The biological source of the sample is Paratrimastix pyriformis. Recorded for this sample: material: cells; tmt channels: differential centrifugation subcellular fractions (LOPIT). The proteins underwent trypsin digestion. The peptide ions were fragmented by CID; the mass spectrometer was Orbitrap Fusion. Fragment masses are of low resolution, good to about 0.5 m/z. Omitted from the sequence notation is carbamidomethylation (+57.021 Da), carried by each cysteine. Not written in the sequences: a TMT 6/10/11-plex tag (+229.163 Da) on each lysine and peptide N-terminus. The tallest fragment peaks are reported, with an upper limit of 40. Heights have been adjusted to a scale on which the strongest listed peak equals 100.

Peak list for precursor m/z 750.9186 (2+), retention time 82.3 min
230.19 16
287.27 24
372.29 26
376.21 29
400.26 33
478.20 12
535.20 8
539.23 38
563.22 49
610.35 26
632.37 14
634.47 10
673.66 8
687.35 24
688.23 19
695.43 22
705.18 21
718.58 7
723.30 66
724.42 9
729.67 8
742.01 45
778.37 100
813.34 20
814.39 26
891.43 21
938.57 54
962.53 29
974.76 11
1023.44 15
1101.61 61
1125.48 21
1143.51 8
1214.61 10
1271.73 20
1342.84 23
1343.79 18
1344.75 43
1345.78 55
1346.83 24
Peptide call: GIYCPAAYK - near certain
Calculated monoisotopic mass: 1499.8212 Da
Mass error: +1.0 ppm
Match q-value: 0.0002
Protein match: Ubiquitin carboxyl-terminal hydrolase 47 (PAPYR_2360, A0ABQ8UT95)
Position in protein: 1165-1173
Taxon: Paratrimastix pyriformis
Order not fixed by the main ion series: P5-A6
Assigned peaks: 287.27 [b1+], 372.29 [a2+], 376.21 [y1+], 400.26 [b2+], 535.20 [a3+], 539.23 [y2+], 563.22 [b3+], 610.35 [y3+], 695.43 [a4+], 723.30 [b4+], 724.42 [b4+ isotope], 742.01 [parent-H2O++], 778.37 [y5+], 891.43 [b6+], 938.57 [y6+], 962.53 [b7+], 1101.61 [y7+], 1125.48 [b8+], 1214.61 [y8+]